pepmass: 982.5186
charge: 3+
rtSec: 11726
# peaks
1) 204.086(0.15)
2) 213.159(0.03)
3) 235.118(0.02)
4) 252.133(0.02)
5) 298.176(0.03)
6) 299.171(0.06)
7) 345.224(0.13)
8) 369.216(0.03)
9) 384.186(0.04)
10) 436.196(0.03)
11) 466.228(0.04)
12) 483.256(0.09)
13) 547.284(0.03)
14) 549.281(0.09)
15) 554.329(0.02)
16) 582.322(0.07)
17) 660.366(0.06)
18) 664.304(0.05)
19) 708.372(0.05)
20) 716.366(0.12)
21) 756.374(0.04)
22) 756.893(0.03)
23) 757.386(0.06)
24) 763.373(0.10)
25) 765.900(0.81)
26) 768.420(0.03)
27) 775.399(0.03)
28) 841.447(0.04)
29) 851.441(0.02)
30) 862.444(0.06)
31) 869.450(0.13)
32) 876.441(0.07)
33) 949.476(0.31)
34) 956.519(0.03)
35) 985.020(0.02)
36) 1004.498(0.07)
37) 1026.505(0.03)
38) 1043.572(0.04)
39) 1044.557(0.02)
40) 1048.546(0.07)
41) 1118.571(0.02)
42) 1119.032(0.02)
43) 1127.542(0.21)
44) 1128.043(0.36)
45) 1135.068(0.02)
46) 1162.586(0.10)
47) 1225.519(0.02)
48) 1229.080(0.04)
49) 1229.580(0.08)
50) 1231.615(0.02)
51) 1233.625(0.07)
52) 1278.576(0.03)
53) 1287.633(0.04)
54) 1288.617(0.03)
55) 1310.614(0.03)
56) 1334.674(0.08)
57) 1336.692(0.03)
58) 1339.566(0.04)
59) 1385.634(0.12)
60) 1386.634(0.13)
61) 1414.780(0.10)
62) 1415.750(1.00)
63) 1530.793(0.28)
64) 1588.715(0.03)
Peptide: PELNGKLTGMAFRVPTANVSVVDLTC[+57.0215]R - fairly high
Formula: C127H213N37O39S2 | Calculated mass: 2944.5263 Da | Error: +2.6 ppm | Share of listed intensity explained: 59% | Source protein: Glyceraldehyde-3-phosphate dehydrogenase (GAPDH, P04406) | Position in protein: 222-248 | Neutral mass: 2944.534 Da | Stretches of unproven order: P1-L3, N4-R13, T25-R27
Labelled peaks: internal VPT 298.176, internal PTAN 384.186, y3 436.196, internal PTANV 483.256, y4 549.281, y5 664.304, b13²⁺ 708.372, y13²⁺ 716.366, y14-H2O²⁺ 756.893, y14-NH3²⁺ 757.386, y6 763.373, y14²⁺ 765.900, y7 862.444, y24³⁺ 869.450, y8 949.476, y9 1048.546, y10 1162.586, y11 1233.625, y12 1334.674, b13 1415.750, y14 1530.793

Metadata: Sampled organism(s): Homo sapiens. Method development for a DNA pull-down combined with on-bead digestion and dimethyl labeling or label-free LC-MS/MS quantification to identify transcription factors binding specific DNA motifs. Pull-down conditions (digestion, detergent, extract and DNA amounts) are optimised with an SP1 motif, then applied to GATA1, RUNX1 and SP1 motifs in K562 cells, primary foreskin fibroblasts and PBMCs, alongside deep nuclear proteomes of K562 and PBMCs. Sample conditions: material: peripheral blood mononuclear cell nuclear extract; treatment: none (nuclear proteome); extract: nuclear extract, FASP digest; method: label-free, SAX fractionation; fraction: SAX pH 11. These are HCD spectra.